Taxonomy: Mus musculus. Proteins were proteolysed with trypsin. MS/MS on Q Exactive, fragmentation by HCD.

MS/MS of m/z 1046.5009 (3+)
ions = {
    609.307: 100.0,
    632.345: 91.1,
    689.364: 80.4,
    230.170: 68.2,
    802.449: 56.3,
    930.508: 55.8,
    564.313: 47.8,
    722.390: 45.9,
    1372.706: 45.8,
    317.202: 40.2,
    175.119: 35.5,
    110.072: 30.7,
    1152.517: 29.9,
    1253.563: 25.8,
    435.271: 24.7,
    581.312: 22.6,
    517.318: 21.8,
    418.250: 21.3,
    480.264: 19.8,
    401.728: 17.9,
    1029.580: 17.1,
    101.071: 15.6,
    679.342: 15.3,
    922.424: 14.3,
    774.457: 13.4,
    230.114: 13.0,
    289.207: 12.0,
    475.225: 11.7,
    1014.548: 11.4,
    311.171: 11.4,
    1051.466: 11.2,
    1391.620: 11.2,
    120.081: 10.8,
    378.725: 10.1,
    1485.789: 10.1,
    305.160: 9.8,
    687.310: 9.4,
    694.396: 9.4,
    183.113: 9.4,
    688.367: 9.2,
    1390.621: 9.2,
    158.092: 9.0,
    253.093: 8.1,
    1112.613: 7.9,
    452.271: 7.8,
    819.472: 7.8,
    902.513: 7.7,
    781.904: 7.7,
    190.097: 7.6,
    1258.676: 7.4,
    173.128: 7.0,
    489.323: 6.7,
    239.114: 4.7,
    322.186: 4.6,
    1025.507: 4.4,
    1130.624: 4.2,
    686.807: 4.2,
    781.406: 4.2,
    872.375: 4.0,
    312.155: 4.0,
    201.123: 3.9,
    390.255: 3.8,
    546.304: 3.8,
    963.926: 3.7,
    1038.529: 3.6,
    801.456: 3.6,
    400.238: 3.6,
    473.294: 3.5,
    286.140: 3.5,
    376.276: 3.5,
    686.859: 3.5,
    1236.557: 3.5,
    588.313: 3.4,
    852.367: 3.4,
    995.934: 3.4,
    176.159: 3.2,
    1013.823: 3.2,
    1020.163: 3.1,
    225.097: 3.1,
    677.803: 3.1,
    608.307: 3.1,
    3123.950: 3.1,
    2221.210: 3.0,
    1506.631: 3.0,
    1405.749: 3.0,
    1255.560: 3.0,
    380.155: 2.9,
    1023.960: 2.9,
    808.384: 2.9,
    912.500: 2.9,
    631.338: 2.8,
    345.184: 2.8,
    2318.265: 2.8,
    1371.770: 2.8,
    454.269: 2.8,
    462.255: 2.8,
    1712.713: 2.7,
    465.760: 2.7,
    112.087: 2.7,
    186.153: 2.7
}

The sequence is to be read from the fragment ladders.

The precursor m/z of 1046.5009 at charge 3+ translates to a neutral mass of 3136.481 Da.

Stepping through the y ions from the C-terminus, beginning from water plus a proton (19.018):
y1 175.119: +156.101 = R
y2 322.186: +147.067 = F
y3 435.271: +113.085 = L/I
y4 564.313: +129.042 = E
y5 679.342: +115.029 = D
y6 808.384: +129.042 = E
y7 922.424: +114.040 = N
y8 1051.466: +129.042 = E
y9 1152.517: +101.051 = T
y10 1253.563: +101.046 = T
y11 1390.621: +137.058 = H
Gap from the last y ion to MH+: 1746.87 = a gap that this step does not resolve

Series: b; read from: N-terminus; start: a proton (1.007):
b1 317.202: +316.195 = S with the terminal +229.16
b2 418.250: +101.048 = T
b3 517.318: +99.068 = V
b4 632.345: +115.027 = D
b5 689.364: +57.019 = G
b6 802.449: +113.085 = L/I
b7 930.508: +128.059 = Q
b8 1029.580: +99.072 = V
b9 1130.624: +101.044 = T
b10 1258.676: +128.052 = Q
b11 1371.770: +113.094 = L/I

Across the two ladders, b 1371.770 to the complement of y 1390.621: 376.10 = a gap that this step does not resolve

So far the sequence reads [+229.1629]-STVDGLQVTQL[376.10]HTTENEDELFR, with masses in place of the unread parts. L stands for leucine or isoleucine, which have the same mass.

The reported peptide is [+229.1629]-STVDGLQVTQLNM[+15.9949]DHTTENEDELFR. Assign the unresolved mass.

376.10: NM[+15.9949]D, 376.105 by calculation
The whole peptide comes to 3136.482 Da, against 3136.481 measured.

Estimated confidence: 99%
Identified fragments:
m/z 101.071: immonium Q
m/z 110.072: immonium H
m/z 112.087: immonium R-NH3
m/z 120.081: immonium F
m/z 158.092: y1-NH3
m/z 173.128: internal-TV-CO
m/z 175.119: y1
m/z 183.113: internal-TV-H2O
m/z 201.123: internal-TV
m/z 225.097: internal-DH-CO
m/z 230.114: internal-TQ
m/z 230.170: cleaved tag
m/z 239.114: internal-HT
m/z 253.093: internal-DH
m/z 286.140: internal-DGL
m/z 289.207: a1
m/z 305.160: y2-NH3
m/z 317.202: b1
m/z 322.186: y2
m/z 390.255: a2
m/z 400.238: b2-H2O
m/z 418.250: b2
m/z 435.271: y3
m/z 489.323: a3
m/z 517.318: b3
m/z 546.304: y4-H2O
m/z 564.313: y4
m/z 632.345: b4
m/z 679.342: y5
m/z 686.807: y11-H2O++
m/z 689.364: b5
m/z 774.457: a6
m/z 802.449: b6
m/z 808.384: y6
m/z 902.513: a7
m/z 912.500: b7-H2O
m/z 922.424: y7
m/z 930.508: b7
m/z 995.934: y16-NH3++
m/z 1029.580: b8
m/z 1051.466: y8
m/z 1112.613: b9-H2O
m/z 1130.624: b9
m/z 1152.517: y9
m/z 1253.563: y10
m/z 1258.676: b10
m/z 1371.770: b11
m/z 1390.621: y11
m/z 1391.620: y11 isotope